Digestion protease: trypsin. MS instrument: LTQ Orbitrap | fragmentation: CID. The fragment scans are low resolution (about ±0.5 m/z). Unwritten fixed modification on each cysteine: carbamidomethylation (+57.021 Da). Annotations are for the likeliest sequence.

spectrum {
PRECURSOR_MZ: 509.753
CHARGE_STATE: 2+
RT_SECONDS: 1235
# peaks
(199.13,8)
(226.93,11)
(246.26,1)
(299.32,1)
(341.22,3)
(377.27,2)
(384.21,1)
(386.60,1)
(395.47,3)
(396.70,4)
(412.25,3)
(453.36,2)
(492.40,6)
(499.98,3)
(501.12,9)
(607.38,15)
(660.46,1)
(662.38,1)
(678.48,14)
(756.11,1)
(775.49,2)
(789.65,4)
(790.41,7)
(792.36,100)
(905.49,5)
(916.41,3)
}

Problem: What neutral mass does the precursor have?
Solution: It comes to 1017.491 Da, via (m/z − 1.00728) × 2.

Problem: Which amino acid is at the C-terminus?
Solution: Arginine [R].

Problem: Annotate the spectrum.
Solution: 199.13 -> a2, 226.93 -> b2, 246.26 -> y2, 341.22 -> b3, 377.27 -> y3, 395.47 -> b4-17, 396.70 -> y7^2+, 412.25 -> b4, 453.36 -> y8^2+, 492.40 -> y4, 501.12 -> parent-18^2+, 607.38 -> y5, 678.48 -> y6, 792.36 -> y7, 905.49 -> y8

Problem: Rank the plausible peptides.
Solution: ILNADDMAR (confidence 99%)

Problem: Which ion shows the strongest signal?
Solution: At m/z 792.36 the ion is y7, which denotes the last 7 residues (NADDMAR), charge 1+.

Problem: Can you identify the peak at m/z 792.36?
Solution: m/z 792.36, ion y7, the last 7 residues (NADDMAR), charge 1+.